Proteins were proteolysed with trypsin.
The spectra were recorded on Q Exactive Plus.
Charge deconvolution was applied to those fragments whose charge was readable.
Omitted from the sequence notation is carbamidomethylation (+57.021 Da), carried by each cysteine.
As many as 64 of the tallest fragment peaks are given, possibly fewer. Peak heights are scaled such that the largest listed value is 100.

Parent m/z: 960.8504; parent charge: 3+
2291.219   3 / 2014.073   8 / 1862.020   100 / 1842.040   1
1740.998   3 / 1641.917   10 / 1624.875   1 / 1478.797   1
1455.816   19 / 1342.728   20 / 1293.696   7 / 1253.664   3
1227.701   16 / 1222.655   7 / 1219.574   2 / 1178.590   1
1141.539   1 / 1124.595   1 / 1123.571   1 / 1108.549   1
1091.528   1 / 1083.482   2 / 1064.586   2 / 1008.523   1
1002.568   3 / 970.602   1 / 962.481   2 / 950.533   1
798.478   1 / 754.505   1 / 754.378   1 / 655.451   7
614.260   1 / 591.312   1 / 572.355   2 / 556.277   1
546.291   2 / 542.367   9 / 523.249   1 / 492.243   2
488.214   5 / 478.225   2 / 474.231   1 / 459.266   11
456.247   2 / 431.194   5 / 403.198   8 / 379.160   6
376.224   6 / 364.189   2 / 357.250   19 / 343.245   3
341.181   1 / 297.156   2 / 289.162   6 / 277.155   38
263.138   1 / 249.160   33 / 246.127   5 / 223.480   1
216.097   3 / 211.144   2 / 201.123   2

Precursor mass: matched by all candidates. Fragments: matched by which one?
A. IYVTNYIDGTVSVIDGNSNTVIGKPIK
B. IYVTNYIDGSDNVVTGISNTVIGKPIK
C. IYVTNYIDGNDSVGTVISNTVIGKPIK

Final answer: A, IYVTNYIDGTVSVIDGNSNTVIGKPIK. Looking at matched b and y ions, we get 14 for A, 10 for B and 10 for C.

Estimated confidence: 0.99
Peak assignments: internal-VT at 201.123, internal-PI at 211.144, internal-TN at 216.097, a2 at 249.160, internal-YV at 263.138, b2 at 277.155, y3 at 357.250, internal-YVT at 364.189, b3 at 376.224, internal-TNY at 379.160, b4-H2O at 459.266, internal-TNYI at 492.243, y5 at 542.367, b5 at 591.312, y6 at 655.451, b6 at 754.378, y12 at 1227.701, y25-H2O^2 at 1293.696, y13 at 1342.728, y14 at 1455.816, y16-NH3 at 1624.875, y16 at 1641.917, y17 at 1740.998, y18 at 1842.040, y20 at 2014.073